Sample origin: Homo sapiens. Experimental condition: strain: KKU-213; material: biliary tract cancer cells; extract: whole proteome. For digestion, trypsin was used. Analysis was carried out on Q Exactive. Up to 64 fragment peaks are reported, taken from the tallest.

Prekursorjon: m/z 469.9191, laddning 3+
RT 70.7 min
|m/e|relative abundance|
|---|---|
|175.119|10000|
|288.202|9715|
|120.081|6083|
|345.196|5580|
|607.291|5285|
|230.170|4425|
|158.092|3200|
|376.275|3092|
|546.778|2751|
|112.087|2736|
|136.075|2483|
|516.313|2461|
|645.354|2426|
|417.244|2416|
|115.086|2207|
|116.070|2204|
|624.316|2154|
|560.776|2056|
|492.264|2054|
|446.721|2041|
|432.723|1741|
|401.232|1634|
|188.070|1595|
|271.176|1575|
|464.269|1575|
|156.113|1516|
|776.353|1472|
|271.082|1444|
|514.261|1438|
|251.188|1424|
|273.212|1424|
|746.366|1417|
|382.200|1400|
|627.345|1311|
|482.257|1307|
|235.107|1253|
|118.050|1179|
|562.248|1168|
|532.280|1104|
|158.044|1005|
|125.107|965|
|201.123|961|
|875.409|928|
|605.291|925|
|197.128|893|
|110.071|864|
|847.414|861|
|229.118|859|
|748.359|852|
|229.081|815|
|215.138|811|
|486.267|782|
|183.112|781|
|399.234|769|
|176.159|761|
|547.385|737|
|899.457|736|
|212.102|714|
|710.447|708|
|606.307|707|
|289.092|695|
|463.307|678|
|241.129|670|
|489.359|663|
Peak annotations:
ion	m/z
y1	175.119
y2	288.202
y3	417.244
y4	516.313
y5	645.354
y6 2+	401.232
y8 2+	532.280
b1	345.196
b2	492.264
b3	607.291
b4 2+	382.200
b5 2+	446.721
b7 2+	560.776
y1-NH3	158.092
y2-NH3	271.176
y3-H2O	399.234
y5-H2O	627.345
y7-NH3	899.457
b4-NH3	746.366
b5-NH3	875.409
a2	464.269
int(EV-CO)	201.123
int(EV)	229.118
int(REVE)	514.261
imm. R-NH3	112.087
imm. F	120.081
intact tag	230.170
Top candidate: [+229.1629]-DFDREVEIR
How sure: 99%
Other contenders: none
Error: -0.2 ppm; Cleavages seen: 8 of 8; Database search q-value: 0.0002; Protein: Borealin (CDCA8, Q53HL2)